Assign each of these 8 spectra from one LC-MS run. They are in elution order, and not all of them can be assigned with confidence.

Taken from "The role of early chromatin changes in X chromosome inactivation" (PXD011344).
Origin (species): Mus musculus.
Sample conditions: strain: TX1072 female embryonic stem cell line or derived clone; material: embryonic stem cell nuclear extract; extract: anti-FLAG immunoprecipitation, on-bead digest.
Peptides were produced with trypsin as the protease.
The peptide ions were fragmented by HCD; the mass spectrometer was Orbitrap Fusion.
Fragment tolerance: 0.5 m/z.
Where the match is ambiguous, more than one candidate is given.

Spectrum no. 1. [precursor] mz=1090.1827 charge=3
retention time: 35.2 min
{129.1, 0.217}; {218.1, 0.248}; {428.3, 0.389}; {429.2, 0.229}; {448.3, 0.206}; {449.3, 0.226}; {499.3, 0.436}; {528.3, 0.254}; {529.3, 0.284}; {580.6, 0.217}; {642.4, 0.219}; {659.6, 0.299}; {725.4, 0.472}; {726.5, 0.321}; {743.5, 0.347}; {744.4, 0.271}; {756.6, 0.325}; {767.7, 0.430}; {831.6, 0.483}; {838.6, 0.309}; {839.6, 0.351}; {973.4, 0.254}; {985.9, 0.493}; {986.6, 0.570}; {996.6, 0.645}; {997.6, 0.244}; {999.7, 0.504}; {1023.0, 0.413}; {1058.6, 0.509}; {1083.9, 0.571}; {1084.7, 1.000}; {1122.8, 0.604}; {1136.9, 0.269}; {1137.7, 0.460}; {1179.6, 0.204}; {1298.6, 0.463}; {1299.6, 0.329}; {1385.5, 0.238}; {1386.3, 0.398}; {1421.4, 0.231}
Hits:
1) SDNEETLGRPAQPPN(+0.98)AGESPHSPGVEDAPIAK | very low
Ion assignments: {"y1-H2O": 129.1, "y2": 218.1, "y4": 428.3, "y5": 499.3, "y13++": 659.6, "y7-H2O": 725.4, "y7": 743.5, "y23+++": 756.6, "y15++": 767.7, "y17++": 831.6, "y20++": 985.9, "y10": 996.6, "y10 isotope": 997.6, "y30+++": 1023.0, "b22++": 1136.9, "b12": 1298.6, "b12 isotope": 1299.6, "b27++": 1385.5, "b28++": 1421.4}

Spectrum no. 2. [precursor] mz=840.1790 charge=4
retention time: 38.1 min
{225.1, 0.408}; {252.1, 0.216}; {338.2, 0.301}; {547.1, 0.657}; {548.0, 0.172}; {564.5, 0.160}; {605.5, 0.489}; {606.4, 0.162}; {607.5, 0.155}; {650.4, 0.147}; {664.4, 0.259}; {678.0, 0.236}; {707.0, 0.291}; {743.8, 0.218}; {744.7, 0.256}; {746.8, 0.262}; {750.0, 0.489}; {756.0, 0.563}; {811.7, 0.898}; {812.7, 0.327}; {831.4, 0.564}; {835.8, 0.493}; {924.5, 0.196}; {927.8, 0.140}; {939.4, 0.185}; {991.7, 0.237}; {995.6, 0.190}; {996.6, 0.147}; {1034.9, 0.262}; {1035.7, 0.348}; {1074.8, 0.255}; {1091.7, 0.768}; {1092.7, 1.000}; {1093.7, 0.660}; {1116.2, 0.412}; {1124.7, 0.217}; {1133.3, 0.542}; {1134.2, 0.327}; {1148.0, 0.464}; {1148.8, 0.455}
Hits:
1) HNSQGETERGIPKPESEATSEPALFGPHILK isolated at M+1 | medium
2) HNSQ(+0.98)GETERGIPKPESEATSEPALFGPHILK | very low
3) HN(+0.98)SQGETERGIPKPESEATSEPALFGPHILK | very low
Either deamidation, or the instrument picked a heavier isotope.
Protein's organism: Mus musculus
Ion assignments (first sequence): {"b2": 252.1, "y10++": 547.1, "b11++": 605.5, "b18+++": 650.4, "y6": 664.4, "b21+++": 756.0, "y7": 811.7, "y7 isotope": 812.7, "precursor-H2O++++": 835.8, "y8": 924.5, "b17++ or y26-H2O+++": 939.4, "y9": 995.6, "y9 isotope": 996.6, "y20++ or y10-H2O": 1074.8, "y10": 1092.7, "y10 isotope": 1093.7, "b21++": 1133.3}

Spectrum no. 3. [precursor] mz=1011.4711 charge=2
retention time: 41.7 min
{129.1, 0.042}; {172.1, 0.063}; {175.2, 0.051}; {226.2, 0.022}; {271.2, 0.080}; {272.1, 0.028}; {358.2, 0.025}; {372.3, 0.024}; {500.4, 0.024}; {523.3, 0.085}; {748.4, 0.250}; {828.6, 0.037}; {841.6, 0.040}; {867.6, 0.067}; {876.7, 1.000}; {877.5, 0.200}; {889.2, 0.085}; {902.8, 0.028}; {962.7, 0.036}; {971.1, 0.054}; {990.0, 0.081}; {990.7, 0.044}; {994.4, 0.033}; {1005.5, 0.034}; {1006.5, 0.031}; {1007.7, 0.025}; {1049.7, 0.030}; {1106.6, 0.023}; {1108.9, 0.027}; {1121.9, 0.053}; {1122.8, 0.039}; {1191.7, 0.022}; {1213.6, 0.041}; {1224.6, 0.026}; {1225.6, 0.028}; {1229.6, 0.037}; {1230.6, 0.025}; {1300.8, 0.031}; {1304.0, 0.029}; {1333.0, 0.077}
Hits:
1) NGVPPYGLGEQNGTN(+0.98)GYQR | very low
2) NGVPPYGLGEQN(+0.98)GTNGYQR | very low
These differ only in where the modification sits.
Ion assignments (first sequence): {"b2": 172.1, "y1": 175.2, "b3": 271.2, "y4": 523.3, "y16++": 876.7, "y11": 1224.6}

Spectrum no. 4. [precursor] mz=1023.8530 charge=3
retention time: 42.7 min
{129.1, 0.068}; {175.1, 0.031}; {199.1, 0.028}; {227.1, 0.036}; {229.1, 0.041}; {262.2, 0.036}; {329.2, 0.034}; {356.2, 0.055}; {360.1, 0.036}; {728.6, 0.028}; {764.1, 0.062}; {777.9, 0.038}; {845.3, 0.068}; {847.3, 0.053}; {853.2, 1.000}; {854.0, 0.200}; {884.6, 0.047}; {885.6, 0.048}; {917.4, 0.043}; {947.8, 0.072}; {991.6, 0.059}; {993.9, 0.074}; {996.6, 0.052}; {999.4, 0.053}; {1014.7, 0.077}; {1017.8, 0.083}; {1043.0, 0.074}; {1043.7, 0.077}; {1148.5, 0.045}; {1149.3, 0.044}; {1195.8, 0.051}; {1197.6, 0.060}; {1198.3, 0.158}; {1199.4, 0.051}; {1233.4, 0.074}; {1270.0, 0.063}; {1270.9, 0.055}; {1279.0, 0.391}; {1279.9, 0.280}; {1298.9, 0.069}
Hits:
1) VEMLMAPSKEQDVLLSHQDTKQEGGLGK isolated at M+1 | fairly high
Modifications: none | Bonds covered: 6 of 27 | Protein's organism: Mus musculus
Ion assignments: {"y1-H2O": 129.1, "b2": 229.1, "y4-H2O": 356.2, "b3": 360.1, "y9": 917.4, "precursor-H2O+++": 1017.8, "y22++": 1197.6, "y23++": 1233.4, "y24++": 1298.9}

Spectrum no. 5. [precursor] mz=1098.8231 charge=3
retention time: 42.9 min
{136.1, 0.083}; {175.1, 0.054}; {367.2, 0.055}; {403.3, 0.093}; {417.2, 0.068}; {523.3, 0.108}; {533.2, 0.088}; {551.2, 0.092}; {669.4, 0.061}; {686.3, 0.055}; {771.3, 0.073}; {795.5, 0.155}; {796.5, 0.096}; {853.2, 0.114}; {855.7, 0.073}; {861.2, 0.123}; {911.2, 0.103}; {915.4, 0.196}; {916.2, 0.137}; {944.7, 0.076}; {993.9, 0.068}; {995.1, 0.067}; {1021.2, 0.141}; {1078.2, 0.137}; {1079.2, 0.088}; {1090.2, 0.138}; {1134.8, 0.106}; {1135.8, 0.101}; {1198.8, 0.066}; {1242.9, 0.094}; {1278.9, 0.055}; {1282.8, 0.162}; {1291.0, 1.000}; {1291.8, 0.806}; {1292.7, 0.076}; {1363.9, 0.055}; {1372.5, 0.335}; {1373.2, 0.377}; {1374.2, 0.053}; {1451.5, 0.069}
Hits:
1) SSGYGVYPSQLN(+0.98)GYGSSPPYSQMDREHSSR | low
2) SSGYGVYPSQLNGYGSSPPYSQMDREHSSR isolated at M+1 | very low
3) SSGYGVYPSQLNGYGSSPPYSQ(+0.98)MDREHSSR | very low
Protein's organism: Mus musculus
Ion assignments (first sequence): {"Imm-Y": 136.1, "a4": 367.2, "a6": 523.3, "b6-H2O": 533.2, "b6": 551.2, "a7": 686.3, "y6": 771.3, "y13++": 795.5, "b17++": 853.2, "y23+++": 861.2, "y16++": 911.2, "y24+++": 915.4, "y18++": 1021.2, "y19++": 1078.2, "y20++": 1134.8, "y22++": 1242.9, "y23++": 1291.0, "y24++": 1372.5}

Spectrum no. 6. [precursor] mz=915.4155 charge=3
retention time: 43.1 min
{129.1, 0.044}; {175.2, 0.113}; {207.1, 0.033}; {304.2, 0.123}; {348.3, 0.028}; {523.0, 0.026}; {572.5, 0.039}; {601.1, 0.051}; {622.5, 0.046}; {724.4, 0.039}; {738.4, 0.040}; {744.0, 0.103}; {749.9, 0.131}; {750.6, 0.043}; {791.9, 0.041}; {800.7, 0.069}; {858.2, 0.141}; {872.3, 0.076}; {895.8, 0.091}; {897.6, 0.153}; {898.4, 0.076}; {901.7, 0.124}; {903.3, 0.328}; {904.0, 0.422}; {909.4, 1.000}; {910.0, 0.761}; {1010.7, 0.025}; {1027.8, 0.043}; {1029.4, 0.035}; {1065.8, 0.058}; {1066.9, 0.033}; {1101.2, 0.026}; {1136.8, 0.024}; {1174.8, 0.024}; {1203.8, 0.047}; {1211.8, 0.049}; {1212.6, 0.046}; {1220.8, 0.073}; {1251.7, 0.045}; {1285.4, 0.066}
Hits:
1) SFFDNISCDDNRERRPTWAEER isolated at M+1 | fairly high
Modifications: none | Bonds covered: 8 of 21 | Protein's organism: Mus musculus
Ion assignments: {"y1": 175.2, "a2": 207.1, "y2": 304.2, "y8++": 523.0, "y9++": 601.1, "b6": 724.4, "y18+++": 749.9, "y12++": 800.7, "y13++": 858.2, "precursor-H2O+++": 909.4, "y16++": 1010.7, "b9": 1029.4, "b20++": 1220.8, "b21++": 1285.4}

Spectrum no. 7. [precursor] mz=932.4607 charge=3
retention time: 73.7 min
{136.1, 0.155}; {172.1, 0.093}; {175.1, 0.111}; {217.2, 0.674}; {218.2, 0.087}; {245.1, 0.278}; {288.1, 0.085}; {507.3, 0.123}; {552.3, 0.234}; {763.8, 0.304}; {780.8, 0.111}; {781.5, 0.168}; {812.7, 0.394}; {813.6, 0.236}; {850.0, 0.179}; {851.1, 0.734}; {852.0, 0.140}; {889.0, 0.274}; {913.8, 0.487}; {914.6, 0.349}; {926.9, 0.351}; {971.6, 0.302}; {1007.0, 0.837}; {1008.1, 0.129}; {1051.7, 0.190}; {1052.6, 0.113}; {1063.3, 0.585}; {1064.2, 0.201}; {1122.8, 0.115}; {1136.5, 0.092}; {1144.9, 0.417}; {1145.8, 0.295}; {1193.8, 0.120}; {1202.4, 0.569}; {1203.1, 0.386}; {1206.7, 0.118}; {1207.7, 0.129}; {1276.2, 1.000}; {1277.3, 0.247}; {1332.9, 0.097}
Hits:
1) MLFDYLADKHGFRQ(+0.98)EYLDTLYR | medium
Ion assignments: {"Imm-Y": 136.1, "y1": 175.1, "a2": 217.2, "b2": 245.1, "b4": 507.3, "y4": 552.3, "y18+++": 763.8, "y12++": 781.5, "y13++": 850.0, "y20+++": 851.1, "y21+++": 889.0, "y14++": 913.8, "y15++": 971.6, "y16++": 1007.0, "y17++": 1063.3, "b18++": 1122.8, "y18-NH3++ or y18-H2O++": 1136.5, "y18++": 1144.9, "y19-H2O++": 1193.8, "y19++": 1202.4, "a10": 1206.7, "y20++": 1276.2, "y21++": 1332.9}

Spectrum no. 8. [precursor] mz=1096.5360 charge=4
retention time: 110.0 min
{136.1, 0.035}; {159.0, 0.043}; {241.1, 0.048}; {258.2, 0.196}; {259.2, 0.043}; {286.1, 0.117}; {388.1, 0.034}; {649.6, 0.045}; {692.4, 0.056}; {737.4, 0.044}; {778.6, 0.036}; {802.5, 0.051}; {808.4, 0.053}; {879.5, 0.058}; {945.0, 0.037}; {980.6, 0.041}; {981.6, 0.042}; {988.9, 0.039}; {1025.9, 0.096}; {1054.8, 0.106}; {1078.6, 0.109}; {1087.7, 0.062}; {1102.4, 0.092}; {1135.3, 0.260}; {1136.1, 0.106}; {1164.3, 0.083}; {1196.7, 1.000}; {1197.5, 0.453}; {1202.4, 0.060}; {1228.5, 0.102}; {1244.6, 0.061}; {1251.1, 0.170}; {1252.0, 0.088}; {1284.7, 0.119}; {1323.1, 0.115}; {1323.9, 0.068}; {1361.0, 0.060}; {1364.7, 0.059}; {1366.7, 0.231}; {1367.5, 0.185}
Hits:
1) WVMDTYPWAASPQQHEWPPLLQLRPEDVGFDGYSLPR isolated at M+1 | fairly high
Modifications: none | Bonds covered: 11 of 36 | Protein's organism: Mus musculus
Ion assignments: {"Imm-Y": 136.1, "a2": 258.2, "b2": 286.1, "y6": 692.4, "y17++": 981.6, "y26+++": 1025.9, "y27+++": 1054.8, "y29+++": 1102.4, "y20++": 1135.3, "y30+++": 1164.3, "y31+++": 1196.7, "y21++": 1228.5, "y32+++": 1251.1, "y35+++": 1366.7}